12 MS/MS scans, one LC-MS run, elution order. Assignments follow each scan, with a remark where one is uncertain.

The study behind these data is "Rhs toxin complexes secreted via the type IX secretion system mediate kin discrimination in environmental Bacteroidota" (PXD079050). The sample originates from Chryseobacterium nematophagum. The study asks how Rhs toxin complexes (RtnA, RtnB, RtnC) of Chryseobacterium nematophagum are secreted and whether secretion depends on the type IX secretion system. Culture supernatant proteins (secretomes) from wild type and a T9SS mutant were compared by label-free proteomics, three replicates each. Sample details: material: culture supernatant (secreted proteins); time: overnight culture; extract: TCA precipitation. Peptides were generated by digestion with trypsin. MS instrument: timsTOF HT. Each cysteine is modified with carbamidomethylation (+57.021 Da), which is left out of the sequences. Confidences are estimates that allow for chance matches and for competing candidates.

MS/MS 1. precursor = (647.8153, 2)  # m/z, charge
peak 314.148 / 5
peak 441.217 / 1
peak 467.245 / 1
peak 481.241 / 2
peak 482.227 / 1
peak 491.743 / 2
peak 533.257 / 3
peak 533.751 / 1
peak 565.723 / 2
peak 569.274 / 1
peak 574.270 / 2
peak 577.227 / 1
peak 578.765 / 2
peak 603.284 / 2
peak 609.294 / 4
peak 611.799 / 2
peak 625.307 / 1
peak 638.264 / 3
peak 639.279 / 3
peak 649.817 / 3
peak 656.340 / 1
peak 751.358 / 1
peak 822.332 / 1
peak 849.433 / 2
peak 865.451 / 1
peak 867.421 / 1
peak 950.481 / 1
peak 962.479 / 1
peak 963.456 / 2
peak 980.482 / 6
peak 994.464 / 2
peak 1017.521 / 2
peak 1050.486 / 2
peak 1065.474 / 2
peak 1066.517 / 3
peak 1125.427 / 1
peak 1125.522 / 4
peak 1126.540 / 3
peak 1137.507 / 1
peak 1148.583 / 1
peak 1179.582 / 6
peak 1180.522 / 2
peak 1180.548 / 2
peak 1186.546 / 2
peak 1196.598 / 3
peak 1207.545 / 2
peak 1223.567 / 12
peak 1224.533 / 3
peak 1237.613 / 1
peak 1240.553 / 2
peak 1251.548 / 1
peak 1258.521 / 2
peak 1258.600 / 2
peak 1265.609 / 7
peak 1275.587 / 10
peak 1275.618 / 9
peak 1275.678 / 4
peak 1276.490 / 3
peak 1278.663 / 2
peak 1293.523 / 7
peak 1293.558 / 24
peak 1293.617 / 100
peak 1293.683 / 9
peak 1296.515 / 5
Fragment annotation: none made
Best hit: no peptide assigned

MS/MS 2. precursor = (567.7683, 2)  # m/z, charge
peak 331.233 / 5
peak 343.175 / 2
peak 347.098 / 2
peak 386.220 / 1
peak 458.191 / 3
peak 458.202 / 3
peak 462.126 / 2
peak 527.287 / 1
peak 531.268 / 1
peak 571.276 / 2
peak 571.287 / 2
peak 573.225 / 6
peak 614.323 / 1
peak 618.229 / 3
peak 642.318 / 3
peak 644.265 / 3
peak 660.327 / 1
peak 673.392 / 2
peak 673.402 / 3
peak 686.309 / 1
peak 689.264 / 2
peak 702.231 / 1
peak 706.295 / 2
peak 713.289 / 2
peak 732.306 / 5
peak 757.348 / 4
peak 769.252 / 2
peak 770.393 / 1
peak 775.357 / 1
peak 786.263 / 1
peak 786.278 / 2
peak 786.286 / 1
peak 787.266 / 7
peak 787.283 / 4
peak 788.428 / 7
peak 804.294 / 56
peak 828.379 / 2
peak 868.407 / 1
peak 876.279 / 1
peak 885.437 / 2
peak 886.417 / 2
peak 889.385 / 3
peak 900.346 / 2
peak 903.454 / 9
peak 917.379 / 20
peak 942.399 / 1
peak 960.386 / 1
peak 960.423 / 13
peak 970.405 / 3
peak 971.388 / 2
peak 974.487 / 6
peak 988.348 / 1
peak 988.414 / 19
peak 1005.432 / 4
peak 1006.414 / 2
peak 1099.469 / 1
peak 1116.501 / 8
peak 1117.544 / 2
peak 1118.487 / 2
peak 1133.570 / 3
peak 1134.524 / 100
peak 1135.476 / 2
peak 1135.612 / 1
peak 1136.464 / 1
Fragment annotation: none made
Best hit: not identified

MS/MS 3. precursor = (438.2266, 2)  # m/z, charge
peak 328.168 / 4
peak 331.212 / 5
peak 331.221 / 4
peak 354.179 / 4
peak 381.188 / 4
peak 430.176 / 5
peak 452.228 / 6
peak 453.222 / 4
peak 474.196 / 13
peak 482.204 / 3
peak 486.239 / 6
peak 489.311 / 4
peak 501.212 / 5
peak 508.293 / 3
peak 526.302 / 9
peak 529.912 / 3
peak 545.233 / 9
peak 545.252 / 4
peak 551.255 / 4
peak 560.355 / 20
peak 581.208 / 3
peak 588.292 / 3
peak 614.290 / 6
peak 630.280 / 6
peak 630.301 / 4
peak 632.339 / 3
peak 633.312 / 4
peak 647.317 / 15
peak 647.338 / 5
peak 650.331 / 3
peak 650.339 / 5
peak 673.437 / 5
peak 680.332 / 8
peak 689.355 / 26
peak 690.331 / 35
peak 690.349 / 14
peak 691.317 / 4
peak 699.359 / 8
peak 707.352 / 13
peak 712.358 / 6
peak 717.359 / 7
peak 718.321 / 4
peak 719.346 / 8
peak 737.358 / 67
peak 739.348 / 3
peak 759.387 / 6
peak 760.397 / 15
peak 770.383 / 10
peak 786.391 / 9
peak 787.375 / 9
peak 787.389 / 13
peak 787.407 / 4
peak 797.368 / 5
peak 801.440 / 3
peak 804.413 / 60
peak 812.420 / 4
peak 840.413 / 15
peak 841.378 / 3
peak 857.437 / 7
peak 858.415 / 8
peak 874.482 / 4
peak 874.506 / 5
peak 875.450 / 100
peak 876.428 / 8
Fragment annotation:
y2: 331.221
y5: 650.339
y6: 707.352
y6++: 354.179
y7: 804.413
b6: 545.233
y4-NH3: 486.239
y5-NH3: 633.312
y6-H2O: 689.355
y6-NH3: 690.331
y7-H2O: 786.391
y7-NH3: 787.389
parent: 875.450
int. PGFGD: 474.196
int. PGFGDR: 630.301
Best hit: APGFGDRR (0.70) / none of these (0.30)

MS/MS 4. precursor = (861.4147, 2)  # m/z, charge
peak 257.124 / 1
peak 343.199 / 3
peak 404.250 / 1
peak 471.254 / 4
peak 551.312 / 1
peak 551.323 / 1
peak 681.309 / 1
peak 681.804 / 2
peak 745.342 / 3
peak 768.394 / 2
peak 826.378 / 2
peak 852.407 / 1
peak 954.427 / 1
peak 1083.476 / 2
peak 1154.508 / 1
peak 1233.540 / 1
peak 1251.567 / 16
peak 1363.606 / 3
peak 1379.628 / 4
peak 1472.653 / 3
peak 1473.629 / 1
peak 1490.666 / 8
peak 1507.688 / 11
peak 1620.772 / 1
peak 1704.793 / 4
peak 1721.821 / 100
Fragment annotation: none made
Best hit: unidentified

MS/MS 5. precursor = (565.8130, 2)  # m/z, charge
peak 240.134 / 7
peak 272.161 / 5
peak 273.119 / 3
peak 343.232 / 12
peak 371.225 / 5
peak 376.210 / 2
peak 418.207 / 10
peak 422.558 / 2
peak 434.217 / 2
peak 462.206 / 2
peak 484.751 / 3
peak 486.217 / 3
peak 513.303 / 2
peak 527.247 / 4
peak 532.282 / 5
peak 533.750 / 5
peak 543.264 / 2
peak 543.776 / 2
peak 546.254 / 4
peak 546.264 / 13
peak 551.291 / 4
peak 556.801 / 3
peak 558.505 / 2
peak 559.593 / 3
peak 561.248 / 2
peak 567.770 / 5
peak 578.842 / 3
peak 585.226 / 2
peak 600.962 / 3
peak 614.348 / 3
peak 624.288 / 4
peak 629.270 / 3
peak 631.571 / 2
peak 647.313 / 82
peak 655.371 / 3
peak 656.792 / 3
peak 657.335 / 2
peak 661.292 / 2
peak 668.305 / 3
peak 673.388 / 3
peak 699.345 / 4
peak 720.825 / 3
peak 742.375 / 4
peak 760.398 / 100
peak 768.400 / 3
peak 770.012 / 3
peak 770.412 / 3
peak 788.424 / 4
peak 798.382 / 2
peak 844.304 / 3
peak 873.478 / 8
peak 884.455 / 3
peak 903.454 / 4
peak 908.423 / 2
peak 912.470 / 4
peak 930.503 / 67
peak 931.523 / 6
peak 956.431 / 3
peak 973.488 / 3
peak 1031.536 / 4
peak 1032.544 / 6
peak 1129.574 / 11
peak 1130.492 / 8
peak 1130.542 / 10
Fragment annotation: none made
Best hit: unidentified

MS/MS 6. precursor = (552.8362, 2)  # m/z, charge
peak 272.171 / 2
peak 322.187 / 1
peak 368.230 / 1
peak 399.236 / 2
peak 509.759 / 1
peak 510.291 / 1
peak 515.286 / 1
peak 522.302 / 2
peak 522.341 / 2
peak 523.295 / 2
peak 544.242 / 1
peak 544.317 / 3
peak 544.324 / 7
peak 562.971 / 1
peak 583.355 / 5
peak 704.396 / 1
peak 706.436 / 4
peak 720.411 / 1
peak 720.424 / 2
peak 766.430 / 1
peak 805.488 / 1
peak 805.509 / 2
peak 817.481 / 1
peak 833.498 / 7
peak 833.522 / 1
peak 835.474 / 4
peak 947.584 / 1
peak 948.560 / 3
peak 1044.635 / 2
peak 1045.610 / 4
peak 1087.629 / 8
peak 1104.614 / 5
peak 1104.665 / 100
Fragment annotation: none made
Best hit: no confident match

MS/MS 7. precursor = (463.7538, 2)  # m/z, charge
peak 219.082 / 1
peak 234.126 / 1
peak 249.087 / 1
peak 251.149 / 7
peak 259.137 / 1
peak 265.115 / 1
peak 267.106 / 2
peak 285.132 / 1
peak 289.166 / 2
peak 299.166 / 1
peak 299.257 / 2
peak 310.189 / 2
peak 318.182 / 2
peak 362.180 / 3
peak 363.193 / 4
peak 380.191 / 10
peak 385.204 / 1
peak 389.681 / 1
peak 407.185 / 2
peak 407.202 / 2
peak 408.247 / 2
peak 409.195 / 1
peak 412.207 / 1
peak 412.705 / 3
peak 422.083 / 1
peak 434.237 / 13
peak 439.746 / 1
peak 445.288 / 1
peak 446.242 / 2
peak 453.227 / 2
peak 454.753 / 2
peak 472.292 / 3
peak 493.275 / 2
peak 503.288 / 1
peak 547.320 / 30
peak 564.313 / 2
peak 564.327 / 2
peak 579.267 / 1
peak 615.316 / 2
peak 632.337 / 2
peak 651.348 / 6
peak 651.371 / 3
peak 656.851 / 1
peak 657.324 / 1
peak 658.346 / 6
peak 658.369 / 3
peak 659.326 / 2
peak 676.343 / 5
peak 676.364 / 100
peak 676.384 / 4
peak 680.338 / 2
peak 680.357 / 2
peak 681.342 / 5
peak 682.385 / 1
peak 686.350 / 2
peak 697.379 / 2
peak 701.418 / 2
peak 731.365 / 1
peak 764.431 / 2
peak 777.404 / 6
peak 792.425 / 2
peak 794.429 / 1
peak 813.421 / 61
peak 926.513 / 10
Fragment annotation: none made
Best hit: no confident match

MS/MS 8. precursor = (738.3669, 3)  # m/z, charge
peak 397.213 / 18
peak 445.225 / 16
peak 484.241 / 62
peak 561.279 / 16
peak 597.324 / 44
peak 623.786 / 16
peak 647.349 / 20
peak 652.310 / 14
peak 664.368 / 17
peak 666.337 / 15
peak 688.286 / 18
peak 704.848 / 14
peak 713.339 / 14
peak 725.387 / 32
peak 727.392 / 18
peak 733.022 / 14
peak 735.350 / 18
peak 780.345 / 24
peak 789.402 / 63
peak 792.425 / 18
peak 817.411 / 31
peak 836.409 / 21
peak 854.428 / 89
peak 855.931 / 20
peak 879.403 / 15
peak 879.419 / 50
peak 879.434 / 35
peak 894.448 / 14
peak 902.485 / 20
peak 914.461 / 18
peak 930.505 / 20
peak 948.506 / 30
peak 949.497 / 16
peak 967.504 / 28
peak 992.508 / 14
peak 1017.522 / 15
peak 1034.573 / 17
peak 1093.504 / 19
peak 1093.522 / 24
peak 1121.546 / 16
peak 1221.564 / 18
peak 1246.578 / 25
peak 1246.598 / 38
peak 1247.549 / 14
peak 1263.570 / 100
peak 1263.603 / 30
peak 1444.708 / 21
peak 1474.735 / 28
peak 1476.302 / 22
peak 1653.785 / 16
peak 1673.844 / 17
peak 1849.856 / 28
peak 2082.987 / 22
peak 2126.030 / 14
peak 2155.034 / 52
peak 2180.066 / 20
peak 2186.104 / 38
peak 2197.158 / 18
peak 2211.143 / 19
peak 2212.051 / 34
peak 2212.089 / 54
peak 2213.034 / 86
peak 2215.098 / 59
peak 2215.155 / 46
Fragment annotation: none made
Best hit: no confident match

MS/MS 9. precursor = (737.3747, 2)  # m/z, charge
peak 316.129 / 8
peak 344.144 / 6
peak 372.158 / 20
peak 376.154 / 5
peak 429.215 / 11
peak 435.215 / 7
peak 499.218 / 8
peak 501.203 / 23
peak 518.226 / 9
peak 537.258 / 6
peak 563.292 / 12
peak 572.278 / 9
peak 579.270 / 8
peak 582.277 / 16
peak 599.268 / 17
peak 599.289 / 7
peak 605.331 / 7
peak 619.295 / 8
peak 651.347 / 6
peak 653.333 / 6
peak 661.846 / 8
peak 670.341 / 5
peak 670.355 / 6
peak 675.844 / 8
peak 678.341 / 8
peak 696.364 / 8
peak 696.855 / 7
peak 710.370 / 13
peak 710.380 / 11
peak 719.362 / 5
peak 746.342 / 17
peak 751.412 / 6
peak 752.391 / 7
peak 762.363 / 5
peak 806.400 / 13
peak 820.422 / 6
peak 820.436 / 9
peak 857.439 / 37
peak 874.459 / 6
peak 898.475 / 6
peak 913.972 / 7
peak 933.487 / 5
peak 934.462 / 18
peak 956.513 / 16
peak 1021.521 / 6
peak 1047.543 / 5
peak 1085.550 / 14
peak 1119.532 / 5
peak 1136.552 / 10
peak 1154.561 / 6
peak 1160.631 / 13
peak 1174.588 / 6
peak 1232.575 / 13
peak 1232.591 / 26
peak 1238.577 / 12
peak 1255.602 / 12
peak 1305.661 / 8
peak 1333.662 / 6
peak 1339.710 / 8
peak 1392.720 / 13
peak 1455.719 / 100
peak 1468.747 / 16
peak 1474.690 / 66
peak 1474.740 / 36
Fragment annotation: none made
Best hit: unidentified
Some peaks fit a peptide that may have been co-isolated: WELLQQVDTSTR (2+, m/z 738.37): b2 316.129, b3 429.215, y5 579.270, b5 670.355, y6 678.341, y7 806.400, y8 934.462, y9 1047.543, y10 1160.631

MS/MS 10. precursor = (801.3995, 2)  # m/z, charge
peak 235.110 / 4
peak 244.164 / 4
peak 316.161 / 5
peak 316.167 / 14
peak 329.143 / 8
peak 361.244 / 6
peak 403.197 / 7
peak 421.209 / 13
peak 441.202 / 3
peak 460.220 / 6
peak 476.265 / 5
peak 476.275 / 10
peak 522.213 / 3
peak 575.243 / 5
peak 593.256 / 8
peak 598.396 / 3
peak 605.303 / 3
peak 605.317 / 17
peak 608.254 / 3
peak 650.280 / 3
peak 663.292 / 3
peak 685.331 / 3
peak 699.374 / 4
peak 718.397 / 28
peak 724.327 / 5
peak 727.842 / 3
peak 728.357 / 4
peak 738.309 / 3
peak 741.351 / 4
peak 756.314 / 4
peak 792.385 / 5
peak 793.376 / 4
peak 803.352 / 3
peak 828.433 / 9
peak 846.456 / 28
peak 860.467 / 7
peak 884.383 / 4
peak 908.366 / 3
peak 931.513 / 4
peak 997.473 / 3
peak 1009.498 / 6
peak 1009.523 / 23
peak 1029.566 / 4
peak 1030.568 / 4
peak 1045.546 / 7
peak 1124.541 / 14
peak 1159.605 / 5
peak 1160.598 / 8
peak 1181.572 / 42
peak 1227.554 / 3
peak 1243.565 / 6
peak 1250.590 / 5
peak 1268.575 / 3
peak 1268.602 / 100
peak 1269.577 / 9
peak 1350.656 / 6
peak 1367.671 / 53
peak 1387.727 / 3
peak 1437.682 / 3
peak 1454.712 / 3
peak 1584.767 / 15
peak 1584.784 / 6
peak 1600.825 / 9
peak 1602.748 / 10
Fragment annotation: none made
Best hit: unassigned

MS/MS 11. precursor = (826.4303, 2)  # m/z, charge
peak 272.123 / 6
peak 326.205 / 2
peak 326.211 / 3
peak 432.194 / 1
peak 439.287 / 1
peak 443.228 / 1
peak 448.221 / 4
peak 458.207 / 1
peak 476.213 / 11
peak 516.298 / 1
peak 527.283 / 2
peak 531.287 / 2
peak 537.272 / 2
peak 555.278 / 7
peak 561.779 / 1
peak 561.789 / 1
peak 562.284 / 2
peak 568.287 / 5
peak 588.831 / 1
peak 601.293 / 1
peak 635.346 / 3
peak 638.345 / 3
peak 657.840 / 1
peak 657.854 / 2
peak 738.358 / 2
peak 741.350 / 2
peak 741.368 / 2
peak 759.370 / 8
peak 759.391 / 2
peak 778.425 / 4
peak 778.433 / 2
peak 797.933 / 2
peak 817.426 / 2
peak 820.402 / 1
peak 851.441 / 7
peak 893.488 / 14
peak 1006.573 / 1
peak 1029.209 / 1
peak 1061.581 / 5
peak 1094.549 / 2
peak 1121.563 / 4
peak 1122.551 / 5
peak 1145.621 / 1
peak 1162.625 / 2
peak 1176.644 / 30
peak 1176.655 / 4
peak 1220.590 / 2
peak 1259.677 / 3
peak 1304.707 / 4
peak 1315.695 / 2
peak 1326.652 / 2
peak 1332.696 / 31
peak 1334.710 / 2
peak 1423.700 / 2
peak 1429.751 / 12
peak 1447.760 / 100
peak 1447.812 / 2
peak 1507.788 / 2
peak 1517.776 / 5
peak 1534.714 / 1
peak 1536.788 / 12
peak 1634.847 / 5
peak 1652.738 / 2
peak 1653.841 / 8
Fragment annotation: none made
Best hit: unassigned

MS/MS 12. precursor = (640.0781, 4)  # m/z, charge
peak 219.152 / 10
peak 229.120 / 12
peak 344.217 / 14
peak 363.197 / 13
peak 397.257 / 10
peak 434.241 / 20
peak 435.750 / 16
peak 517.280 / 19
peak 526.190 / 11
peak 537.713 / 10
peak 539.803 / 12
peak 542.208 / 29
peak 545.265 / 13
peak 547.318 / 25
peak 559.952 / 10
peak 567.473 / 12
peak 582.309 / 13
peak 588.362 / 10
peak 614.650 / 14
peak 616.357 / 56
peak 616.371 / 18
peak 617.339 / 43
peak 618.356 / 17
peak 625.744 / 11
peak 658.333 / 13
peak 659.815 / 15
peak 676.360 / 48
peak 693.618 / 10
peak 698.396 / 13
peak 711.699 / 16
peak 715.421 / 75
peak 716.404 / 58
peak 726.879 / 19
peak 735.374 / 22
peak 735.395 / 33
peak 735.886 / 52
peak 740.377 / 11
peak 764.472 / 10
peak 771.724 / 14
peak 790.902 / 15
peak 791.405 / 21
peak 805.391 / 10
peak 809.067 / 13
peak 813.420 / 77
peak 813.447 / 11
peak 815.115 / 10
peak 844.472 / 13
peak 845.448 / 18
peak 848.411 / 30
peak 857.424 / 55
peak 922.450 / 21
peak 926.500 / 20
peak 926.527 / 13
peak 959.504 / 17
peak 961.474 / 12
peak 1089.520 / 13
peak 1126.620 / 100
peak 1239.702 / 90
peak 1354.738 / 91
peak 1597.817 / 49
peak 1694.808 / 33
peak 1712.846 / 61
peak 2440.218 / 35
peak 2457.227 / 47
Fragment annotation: none made
Best hit: none found